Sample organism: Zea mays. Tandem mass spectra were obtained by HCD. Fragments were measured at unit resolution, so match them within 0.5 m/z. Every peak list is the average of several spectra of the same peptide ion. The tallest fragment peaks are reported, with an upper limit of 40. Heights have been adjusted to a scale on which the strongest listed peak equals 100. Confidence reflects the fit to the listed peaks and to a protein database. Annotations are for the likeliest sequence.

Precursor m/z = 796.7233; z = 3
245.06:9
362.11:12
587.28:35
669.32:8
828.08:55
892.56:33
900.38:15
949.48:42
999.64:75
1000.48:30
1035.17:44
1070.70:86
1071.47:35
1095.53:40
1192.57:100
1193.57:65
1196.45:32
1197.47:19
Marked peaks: 1192.57 is y10; 1070.70 is y19++; 999.64 is y17++; 1193.57 is y10 M+1; 828.08 is y14++; 1035.17 is y18++; 1095.53 is y9; 587.28 is y4; 892.56 is y15++; 1196.45 is b11; 1197.47 is b11 M+1; 900.38 is a9
Peptide candidates:
1) FTAATLEHGMHPPN(+0.98)APKPEWR | strong
Modified residues: deamidation on N14; Elemental formula: C108H158N30O30S; Backbone bonds with an ion: 8 of 20; Taxon: Zea mays